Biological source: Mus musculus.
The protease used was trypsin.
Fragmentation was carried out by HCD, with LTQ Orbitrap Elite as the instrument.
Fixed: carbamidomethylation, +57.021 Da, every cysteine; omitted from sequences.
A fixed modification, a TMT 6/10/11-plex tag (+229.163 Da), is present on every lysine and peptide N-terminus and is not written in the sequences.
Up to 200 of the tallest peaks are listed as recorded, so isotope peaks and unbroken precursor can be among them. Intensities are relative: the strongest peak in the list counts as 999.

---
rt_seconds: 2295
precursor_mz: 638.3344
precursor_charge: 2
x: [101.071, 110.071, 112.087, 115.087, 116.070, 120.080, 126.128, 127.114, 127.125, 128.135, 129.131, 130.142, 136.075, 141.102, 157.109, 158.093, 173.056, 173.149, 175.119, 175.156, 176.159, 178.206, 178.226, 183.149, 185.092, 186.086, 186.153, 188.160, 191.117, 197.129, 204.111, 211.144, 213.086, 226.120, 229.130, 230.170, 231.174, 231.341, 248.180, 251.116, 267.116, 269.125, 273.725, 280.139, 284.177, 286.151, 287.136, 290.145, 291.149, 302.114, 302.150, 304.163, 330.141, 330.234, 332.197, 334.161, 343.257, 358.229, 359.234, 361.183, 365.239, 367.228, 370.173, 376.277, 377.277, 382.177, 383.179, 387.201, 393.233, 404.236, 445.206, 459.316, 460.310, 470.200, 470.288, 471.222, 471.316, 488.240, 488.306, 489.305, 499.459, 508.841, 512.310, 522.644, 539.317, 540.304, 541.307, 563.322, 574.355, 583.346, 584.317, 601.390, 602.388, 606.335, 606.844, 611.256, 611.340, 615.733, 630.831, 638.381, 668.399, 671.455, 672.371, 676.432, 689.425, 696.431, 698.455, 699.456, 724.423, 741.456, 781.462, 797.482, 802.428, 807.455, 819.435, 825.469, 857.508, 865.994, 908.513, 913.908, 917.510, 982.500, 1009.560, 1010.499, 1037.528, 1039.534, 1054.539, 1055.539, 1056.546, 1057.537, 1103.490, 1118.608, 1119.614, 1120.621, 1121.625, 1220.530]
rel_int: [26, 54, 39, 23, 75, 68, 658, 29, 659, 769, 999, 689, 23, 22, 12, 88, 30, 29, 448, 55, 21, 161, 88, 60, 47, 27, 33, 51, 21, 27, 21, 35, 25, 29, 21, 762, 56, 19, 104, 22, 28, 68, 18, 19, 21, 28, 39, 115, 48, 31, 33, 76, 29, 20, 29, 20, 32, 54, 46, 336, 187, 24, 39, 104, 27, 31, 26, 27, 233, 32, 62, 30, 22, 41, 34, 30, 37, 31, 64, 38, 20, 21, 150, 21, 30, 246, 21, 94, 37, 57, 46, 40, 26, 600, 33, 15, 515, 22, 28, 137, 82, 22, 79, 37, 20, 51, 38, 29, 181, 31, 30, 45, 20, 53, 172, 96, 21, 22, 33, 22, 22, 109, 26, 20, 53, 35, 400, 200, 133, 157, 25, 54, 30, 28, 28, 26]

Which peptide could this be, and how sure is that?
- YFAITM(ox)ER: 0.99

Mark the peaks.
mz,ion
175.119,y1
304.163,y2
393.233,b1
540.304,b2
611.340,b3
724.423,b4
825.469,b5
157.109,y1-H2O
158.093,y1-NH3
286.151,y2-H2O
287.136,y2-NH3
387.201,y3-CH4SO
672.371,y6-CH4SO
819.435,y7-CH4SO
807.455,b5-H2O
908.513,b6-CH4SO
365.239,a1
512.310,a2
583.346,a3
696.431,a4
797.482,a5
606.335,prec-CH4SO^2
332.197,FAI internal
112.087,Imm-R-NH3
120.080,Imm-F
136.075,Imm-Y
230.170,cleaved tag
126.128,reporter
127.125,reporter
128.135,reporter
129.131,reporter
130.142,reporter
231.174,cleaved tag iso1
541.307,b2 iso1

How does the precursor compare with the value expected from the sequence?
The m/z calculates to 638.3339, so the error is +0.8 ppm.

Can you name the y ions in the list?
y1 and y2.

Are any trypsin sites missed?
It has none.

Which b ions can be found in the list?
b1, b2, b3, b4 and b5.